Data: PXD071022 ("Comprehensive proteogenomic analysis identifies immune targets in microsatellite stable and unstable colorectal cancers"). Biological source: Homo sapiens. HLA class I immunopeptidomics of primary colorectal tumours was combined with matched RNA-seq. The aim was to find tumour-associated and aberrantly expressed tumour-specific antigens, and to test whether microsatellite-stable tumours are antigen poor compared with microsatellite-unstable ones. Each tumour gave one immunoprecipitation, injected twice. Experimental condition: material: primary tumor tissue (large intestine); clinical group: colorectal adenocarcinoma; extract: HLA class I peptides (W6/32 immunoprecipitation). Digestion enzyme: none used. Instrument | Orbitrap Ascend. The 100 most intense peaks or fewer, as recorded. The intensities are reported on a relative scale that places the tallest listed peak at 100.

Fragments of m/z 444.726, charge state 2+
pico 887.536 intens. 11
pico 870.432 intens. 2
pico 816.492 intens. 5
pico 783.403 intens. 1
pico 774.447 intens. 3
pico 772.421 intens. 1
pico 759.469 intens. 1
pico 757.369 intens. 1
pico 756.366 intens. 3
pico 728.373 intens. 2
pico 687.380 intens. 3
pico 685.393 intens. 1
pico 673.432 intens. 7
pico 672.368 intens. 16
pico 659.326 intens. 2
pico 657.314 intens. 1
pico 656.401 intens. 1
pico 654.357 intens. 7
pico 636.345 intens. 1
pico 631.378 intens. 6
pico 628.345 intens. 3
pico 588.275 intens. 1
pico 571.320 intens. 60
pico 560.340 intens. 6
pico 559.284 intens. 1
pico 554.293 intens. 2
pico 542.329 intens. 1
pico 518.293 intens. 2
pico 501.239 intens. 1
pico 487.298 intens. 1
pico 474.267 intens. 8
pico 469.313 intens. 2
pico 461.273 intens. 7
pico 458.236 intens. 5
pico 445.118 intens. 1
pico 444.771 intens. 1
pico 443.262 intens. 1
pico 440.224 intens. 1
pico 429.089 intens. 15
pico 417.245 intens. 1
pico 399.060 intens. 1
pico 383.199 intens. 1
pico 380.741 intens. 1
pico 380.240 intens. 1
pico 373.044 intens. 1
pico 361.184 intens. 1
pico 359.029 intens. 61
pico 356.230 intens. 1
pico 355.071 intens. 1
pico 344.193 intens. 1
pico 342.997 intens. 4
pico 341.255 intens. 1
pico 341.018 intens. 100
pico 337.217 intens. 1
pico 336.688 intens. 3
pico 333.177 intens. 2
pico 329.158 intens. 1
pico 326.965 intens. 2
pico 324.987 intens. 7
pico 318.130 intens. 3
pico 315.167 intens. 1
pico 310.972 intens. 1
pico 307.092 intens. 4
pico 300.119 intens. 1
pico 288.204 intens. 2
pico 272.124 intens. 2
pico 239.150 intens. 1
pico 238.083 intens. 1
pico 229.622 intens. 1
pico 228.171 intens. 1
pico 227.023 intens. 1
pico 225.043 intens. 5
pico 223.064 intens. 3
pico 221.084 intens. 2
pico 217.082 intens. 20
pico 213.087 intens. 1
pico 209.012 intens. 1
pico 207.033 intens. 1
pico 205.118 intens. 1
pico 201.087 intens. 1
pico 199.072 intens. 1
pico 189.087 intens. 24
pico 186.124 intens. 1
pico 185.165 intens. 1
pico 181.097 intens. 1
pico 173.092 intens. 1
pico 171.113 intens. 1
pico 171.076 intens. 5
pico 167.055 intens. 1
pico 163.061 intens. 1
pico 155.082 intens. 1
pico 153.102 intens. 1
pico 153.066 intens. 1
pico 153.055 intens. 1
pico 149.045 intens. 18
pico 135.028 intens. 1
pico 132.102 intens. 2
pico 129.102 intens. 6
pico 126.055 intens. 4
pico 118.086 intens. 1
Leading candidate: SETPGERL (confident)
PTMs: none
Monoisotopic mass: 887.4349 Da
Intensity explained: 30%
Backbone bonds with an ion: 6 of 7
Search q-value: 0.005
Source protein: HCLS1-associated protein X-1 (HAX1, O00165)
Position in protein: 112-119
Peak assignments: 571.320 -> y5 | 189.087 -> a2 | 217.082 -> b2 | 672.368 -> y6 | 474.267 -> y4 | 654.357 -> y6-H2O | 336.688 -> y6^2 | 318.130 -> b3 | 554.293 -> y5-NH3 | 288.204 -> y2 | 132.102 -> y1 | 300.119 -> b3-H2O | 417.245 -> y3 | 199.072 -> b2-H2O | 783.403 -> y7-H2O | 440.224 -> int. PGER